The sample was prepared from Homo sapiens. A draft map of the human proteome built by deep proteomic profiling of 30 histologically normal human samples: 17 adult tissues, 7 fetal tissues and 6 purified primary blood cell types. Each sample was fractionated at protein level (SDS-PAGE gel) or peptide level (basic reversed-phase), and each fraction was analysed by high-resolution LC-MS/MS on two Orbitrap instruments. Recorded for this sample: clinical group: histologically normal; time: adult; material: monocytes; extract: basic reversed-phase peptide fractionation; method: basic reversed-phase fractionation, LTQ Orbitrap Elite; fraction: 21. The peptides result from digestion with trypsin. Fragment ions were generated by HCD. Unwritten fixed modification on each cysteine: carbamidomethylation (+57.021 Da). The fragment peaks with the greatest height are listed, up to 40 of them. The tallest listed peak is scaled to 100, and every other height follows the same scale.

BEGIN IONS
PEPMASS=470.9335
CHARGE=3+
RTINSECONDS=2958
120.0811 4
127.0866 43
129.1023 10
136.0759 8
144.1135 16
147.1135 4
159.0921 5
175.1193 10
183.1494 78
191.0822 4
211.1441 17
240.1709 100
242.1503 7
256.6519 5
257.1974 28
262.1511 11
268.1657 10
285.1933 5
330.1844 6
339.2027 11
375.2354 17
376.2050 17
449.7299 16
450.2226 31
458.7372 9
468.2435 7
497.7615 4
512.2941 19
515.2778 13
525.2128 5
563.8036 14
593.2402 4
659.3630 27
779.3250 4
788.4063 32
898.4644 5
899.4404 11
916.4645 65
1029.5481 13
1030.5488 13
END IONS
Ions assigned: 175.1193 [y1], 262.1511 [y2], 375.2354 [y3], 512.2941 [y4], 256.6519 [y4²⁺], 659.3630 [y5], 330.1844 [y5²⁺], 788.4063 [y6], 916.4645 [y7], 458.7372 [y7²⁺], 1029.5481 [y8], 515.2778 [y8²⁺], 563.8036 [y9²⁺], 376.2050 [y9³⁺], 285.1933 [b2], 899.4404 [y7-NH3], 449.7299 [y7-H2O²⁺], 450.2226 [y7-NH3²⁺], 268.1657 [b2-NH3], 144.1135 [a1], 257.1974 [a2], 183.1494 [int(LP-CO)], 211.1441 [int(LP)], 242.1503 [int(IQ)], 339.2027 [int(PIQ)], 468.2435 [int(PIQE)], 120.0811 [F immonium], 1030.5488 [y8 isotope]
Likeliest peptide: (carb)-KLPIQEFHLSR, probability 98%
Formula: C64H103N19O17; Calculated mass: 1409.7779 Da; Precursor mass error: +0.5 ppm; Matched intensity: 72%; Cleavages seen: 9 of 10; Source protein: Flap endonuclease 1 (FEN1, P39748); Organism: Homo sapiens